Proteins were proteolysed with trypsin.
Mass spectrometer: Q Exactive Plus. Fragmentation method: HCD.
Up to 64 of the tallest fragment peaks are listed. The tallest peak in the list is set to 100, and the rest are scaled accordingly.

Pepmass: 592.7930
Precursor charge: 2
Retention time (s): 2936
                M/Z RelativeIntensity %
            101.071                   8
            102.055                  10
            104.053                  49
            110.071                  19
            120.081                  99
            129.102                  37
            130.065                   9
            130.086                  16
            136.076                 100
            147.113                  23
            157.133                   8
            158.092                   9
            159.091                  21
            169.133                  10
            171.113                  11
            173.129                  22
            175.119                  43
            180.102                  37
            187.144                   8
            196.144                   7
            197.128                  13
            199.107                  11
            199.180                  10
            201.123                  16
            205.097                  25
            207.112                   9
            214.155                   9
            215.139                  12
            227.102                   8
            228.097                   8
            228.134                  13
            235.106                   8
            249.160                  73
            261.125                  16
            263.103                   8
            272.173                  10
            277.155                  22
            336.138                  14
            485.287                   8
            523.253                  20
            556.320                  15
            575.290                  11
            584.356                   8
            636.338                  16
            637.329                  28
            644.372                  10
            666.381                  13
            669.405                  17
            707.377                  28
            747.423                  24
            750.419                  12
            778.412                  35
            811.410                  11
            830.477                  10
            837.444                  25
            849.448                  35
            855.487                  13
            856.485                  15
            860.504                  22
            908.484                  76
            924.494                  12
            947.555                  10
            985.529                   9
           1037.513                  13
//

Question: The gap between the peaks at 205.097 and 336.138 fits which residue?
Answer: The interval measures 131.041 and matches methionine (M), residue mass 131.040.

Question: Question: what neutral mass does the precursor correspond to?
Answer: 1183.571 Da, obtained as 2 × (m/z − 1.00728).

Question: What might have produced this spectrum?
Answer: FGMAAALAGTM[Oxidation]K 99%

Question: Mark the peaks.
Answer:
- 147.11: y1
- 523.25: y5
- 636.34: y6
- 707.38: y7
- 778.41: y8
- 849.45: y9
- 1037.51: y11
- 205.10: b2
- 336.14: b3
- 129.10: y1-18
- 130.09: y1-17
- 104.05: imm M
- 120.08: imm F

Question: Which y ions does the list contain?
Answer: y1, y5, y6, y7, y8, y9 and y11.

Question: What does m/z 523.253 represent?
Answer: m/z 523.253: y5, the last 5 residues (AGTMK), charge 1+.